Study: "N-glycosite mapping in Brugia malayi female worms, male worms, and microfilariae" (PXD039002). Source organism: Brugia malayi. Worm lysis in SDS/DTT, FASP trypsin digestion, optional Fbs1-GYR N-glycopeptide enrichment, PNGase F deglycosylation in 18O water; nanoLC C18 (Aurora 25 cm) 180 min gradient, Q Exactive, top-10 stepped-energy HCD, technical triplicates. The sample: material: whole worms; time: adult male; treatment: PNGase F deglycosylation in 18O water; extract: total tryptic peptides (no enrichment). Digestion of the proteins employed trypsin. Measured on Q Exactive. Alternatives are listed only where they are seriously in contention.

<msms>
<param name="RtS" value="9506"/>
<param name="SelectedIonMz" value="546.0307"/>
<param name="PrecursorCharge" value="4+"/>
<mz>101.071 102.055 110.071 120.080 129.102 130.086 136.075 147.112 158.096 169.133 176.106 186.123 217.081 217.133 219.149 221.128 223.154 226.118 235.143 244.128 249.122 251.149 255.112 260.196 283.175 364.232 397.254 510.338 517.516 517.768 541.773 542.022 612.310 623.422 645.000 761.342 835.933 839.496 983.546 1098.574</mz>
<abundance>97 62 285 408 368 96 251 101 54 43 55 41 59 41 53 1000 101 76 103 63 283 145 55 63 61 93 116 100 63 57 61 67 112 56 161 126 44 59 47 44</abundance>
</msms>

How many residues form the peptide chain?
Residue count: 19.

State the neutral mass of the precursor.
It comes to 2180.094 Da, via (m/z − 1.00728) × 4.

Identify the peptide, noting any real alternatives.
TFVYDKDTIDGSSEILHIK (0.99)

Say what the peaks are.
147.112: y1 | 260.196: y2 | 397.254: y3 | 510.338: y4 | 623.422: y5 | 839.496: y7 | 983.546: y9 | 1098.574: y10 | 835.933: y15^2 | 645.000: y17^3 | 249.122: b2 | 129.102: y1-H2O | 130.086: y1-NH3 | 221.128: a2 | 541.773: precursor-NH3^4 | 217.081: int DT | 223.154: int LH-CO | 244.128: int DK | 251.149: int LH | 364.232: int ILH | 102.055: immonium E | 110.071: immonium H | 120.080: immonium F | 136.075: immonium Y | 542.022: precursor-NH3^4 13C